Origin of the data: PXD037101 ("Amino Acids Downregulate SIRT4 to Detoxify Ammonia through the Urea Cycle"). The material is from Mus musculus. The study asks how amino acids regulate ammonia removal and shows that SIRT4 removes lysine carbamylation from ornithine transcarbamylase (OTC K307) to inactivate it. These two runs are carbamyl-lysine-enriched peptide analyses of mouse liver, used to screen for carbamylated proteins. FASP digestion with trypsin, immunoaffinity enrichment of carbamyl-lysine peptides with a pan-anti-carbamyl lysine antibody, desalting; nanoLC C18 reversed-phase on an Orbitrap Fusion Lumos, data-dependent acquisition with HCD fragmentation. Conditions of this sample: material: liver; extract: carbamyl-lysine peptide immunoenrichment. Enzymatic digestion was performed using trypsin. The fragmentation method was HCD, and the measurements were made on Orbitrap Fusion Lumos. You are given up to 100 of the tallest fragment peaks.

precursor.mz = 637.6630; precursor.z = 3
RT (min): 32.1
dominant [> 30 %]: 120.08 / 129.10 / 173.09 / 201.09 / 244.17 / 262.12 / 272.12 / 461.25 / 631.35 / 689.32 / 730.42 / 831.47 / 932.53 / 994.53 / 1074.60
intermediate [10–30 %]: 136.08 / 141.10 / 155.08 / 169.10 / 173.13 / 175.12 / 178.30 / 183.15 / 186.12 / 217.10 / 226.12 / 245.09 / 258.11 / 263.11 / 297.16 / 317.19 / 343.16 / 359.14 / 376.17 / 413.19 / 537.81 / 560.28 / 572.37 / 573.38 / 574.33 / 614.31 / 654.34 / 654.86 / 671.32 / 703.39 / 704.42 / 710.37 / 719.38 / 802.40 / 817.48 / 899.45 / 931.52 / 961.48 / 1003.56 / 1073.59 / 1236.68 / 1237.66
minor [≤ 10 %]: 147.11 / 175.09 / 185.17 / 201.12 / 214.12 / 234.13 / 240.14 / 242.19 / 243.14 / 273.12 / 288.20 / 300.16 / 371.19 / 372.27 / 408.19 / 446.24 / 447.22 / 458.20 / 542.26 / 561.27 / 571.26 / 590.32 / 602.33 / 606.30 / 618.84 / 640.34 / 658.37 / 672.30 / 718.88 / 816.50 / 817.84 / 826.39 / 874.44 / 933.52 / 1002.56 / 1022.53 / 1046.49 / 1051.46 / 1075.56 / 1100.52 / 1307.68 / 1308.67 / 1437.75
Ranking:
* FNNVEAGK[Carbamidomethyl]YTVGLGQTR 0.90
Modifications: carbamidomethylation on K8
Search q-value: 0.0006
Source protein: Hydroxymethylglutaryl-CoA synthase, mitochondrial (Hmgcs2, P54869)
Position in protein: 76-92
Organism: Mus musculus
Order not shown by the fragments: F1-N2, E5-A6, G14-T16
Peak identities:
imm F	120.08
imm Y	136.08
y1	175.12
a2	234.13
b2-NH3	245.09
int. EAG	258.11
b2	262.12
b3-NH3	359.14
b3	376.17
b4-NH3	458.20
y4	461.25
y5	574.33
y10 2+	590.32
y11 2+	618.84
y6	631.35
y13-NH3 2+	710.37
y13 2+	718.88
y7	730.42
y8	831.47
y9	994.53
y11	1236.68